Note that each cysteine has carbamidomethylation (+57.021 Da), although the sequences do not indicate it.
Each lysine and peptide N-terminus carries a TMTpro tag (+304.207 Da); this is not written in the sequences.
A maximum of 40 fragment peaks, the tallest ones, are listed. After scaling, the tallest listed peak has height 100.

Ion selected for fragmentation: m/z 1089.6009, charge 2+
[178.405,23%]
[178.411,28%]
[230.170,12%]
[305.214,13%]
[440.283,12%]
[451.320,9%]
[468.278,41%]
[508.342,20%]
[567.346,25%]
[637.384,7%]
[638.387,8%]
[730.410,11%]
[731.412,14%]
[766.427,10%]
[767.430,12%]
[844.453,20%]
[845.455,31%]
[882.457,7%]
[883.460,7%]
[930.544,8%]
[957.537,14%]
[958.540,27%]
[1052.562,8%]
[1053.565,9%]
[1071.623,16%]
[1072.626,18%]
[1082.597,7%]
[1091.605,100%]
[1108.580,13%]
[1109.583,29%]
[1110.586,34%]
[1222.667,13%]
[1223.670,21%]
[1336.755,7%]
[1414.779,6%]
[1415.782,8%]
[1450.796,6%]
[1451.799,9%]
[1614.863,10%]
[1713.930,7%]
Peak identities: y1 +K (451.320) | y2 +G (508.342) | y3 +E (637.384) | y4 +E (766.427) | y8 (1108.580) | b1 +Y (468.278) | b2 +V (567.346) | b3 +Y (730.410) | b4 +N (844.453) | b5 +I (957.537) | a1 (440.283) | tag ion (305.214)
Rank 1: YVYNIIGGLDEEGK (0.99)
PTMs: only the fixed ones
Calculated monoisotopic mass: 2177.1865 Da
Explained intensity: 29%
From protein: Proteasome subunit beta type-1 (PSMB1, P20618)
Protein positions: 133-146
Species: Homo sapiens

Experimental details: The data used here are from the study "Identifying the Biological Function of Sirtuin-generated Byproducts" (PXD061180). Taxon: Homo sapiens. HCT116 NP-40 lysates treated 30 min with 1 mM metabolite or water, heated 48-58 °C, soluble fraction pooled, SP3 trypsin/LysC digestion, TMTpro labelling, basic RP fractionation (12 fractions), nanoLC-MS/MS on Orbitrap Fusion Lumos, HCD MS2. Proteins were subjected to digestion with trypsin. The spectra come from Orbitrap Fusion Lumos, and fragmentation was by HCD.